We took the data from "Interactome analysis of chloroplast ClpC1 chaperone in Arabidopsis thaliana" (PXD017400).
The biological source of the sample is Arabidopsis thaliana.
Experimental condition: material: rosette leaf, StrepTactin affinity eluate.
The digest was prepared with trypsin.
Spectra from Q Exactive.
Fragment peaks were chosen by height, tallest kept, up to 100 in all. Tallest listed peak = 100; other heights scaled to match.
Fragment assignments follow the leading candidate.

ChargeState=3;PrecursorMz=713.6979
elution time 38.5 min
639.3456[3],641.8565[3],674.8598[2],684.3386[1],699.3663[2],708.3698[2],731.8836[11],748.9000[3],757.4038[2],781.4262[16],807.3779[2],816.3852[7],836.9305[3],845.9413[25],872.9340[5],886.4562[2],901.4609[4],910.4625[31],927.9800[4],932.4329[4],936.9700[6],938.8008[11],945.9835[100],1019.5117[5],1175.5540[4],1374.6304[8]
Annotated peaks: 639.3456 = y11 2+, 674.8598 = y12 2+, 731.8836 = y13 2+, 781.4262 = y14 2+, 845.9413 = y15 2+, 910.4625 = y16 2+, 945.9835 = y17 2+, 1019.5117 = y18 2+, 886.4562 = y8-NH3, 836.9305 = y15-H2O 2+, 901.4609 = y16-H2O 2+, 936.9700 = y17-H2O 2+
Best hit: TFAEEVNAAFRDAAEKELK (strong, 90%)
Modified residues: none; Chemical formula: C94H147N25O32; Calculated monoisotopic mass: 2138.0644 Da; Precursor error: +3.5 ppm; Intensity explained: 78%; Backbone bonds with an ion: 8 of 18; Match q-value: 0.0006; Order not fixed by the main ion series: A9-K19